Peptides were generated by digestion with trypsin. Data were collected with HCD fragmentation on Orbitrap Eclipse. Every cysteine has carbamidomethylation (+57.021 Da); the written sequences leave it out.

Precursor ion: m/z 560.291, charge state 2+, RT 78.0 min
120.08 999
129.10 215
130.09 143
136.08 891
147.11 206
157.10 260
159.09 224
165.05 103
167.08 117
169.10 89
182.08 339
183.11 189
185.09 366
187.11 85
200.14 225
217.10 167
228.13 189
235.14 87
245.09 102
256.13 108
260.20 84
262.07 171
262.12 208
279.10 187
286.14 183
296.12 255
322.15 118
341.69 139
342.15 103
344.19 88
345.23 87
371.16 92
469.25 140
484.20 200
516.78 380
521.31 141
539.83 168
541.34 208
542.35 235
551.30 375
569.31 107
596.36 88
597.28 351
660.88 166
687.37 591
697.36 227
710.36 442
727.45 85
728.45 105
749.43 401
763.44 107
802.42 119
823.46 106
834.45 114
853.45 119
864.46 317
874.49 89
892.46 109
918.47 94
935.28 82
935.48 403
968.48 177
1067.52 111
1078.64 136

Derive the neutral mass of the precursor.
With 1.00728 as the proton mass, (m/z − 1.00728) × 2 = 1118.567 Da.

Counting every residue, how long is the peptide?
11 residues long.

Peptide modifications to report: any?
Negative.

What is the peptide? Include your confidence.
{"SPADSGFLGLR": "almost certain"}

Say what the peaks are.
120.08 → imm. F
157.10 → a2
167.08 → b2-H2O
185.09 → b2
228.13 → a3
256.13 → b3
345.23 → y3
371.16 → b4
516.78 → y10^2+
749.43 → y7
864.46 → y8
918.47 → y9-NH3
935.48 → y9